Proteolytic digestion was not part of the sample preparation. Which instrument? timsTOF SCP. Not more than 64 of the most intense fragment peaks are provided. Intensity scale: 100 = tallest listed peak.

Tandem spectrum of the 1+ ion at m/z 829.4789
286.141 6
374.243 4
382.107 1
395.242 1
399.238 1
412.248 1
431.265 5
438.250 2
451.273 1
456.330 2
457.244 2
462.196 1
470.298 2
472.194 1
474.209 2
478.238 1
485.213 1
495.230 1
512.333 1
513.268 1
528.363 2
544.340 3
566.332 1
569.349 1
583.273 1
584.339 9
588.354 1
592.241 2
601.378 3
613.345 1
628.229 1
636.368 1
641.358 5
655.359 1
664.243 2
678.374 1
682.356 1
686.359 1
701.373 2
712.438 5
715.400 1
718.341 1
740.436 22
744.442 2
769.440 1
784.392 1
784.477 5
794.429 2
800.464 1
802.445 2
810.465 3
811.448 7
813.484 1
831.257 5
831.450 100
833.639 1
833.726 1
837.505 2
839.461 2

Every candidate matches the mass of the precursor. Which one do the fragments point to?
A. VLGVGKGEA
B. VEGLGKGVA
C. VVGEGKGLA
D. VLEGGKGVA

Option B: VEGLGKGVA. b and y ions with a match: 1 for A, 9 for B, 1 for C and 6 for D.

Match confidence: almost certain
Peak annotations:
740.44  b8
584.34  b6
811.45  parent-H2O
286.14  b3
712.44  a8
431.27  y5
641.36  b7
374.24  y4
544.34  y6
601.38  y7
438.25  b5-H2O
399.24  b4
566.33  b6-H2O